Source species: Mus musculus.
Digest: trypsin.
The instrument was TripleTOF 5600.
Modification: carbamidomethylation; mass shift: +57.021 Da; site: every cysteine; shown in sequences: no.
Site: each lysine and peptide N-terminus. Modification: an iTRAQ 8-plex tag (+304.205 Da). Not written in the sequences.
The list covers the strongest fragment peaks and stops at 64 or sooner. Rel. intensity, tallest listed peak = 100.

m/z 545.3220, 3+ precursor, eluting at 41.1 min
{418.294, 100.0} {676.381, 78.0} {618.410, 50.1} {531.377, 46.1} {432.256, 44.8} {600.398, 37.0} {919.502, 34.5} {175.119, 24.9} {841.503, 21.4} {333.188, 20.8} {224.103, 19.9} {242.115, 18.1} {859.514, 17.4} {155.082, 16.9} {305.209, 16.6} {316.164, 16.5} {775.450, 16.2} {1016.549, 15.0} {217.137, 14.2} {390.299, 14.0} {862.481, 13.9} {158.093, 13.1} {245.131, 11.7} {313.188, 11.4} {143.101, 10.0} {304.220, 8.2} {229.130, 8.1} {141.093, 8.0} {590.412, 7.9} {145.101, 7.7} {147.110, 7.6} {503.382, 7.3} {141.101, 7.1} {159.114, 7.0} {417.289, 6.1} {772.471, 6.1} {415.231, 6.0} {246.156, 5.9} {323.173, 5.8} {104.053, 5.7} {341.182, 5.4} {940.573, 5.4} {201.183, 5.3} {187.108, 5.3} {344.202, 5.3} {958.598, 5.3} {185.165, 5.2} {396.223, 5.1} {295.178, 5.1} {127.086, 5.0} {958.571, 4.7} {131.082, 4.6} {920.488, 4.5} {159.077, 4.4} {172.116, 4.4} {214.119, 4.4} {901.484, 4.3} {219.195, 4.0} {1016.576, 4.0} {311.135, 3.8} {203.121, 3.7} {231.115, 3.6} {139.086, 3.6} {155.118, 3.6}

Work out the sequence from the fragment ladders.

Precursor neutral mass is 1632.944 Da (m/z 545.3220, charge state 3+).

Series: y; read from: C-terminus; start: water plus a proton (19.018):
y1 175.119: +156.101 = R
y2 246.156: +71.037 = A
y3 333.188: +87.032 = S
y4 432.256: +99.068 = V
y6 676.381: +244.125 = possibly F + P, or L/I + M
y7 775.450: +99.069 = V
y8 862.481: +87.031 = S
y9 919.502: +57.021 = G
y10 1016.549: +97.047 = P
Going from the last y ion to the whole peptide (MH+): 617.40 = a gap of unknown composition

b series, read from the N-terminus, beginning at a proton (1.007):
b1 418.294: +417.287 = L/I with the terminal +304.21
b2 531.377: +113.083 = L/I
b3 618.410: +87.033 = S
b? 859.514: +241.104 = a gap of unknown composition
b? 958.598: +99.084 = V

From these steps alone: LLSPGSV[244.125 Da]VSAR. Mass does not tell L from I, so L stands for either.

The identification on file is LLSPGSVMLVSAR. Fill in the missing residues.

244.125 Da is ML, whose residues add up to 244.125.
Its calculated mass is 1632.954 Da, and the precursor gives 1632.944.

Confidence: 99%
Peak annotations:
- y1 +R, 175.119
- y2 +A, 246.156
- y3 +S, 333.188
- y4 +V, 432.256
- y6 +ML, 676.381
- y7 +V, 775.450
- y8 +S, 862.481
- y9 +G, 919.502
- y10 +P, 1016.549
- b1 +L, 418.294
- b2 +L, 531.377
- b3 +S, 618.410
- b6 +PGS, 859.514
- b7 +V, 958.598
- y1-17, 158.093
- y2-17, 229.130
- y3-17, 316.164
- y4-17, 415.231
- y9-18, 901.484
- b3-18, 600.398
- b6-18, 841.503
- b7-18, 940.573
- a1, 390.299
- a2, 503.382
- a3, 590.412
- int. PG-28, 127.086
- int. SA-28, 131.082
- int. PG, 155.082
- int. SA, 159.077
- int. SV-28, 159.114
- int. SV, 187.108
- int. VM-28, 203.121
- int. ML-28, 217.137
- int. SPG-18, 224.103
- int. VM, 231.115
- int. SPG, 242.115
- int. ML, 245.131
- int. PGSV, 341.182
- int. VML, 344.202
- Imm-M, 104.053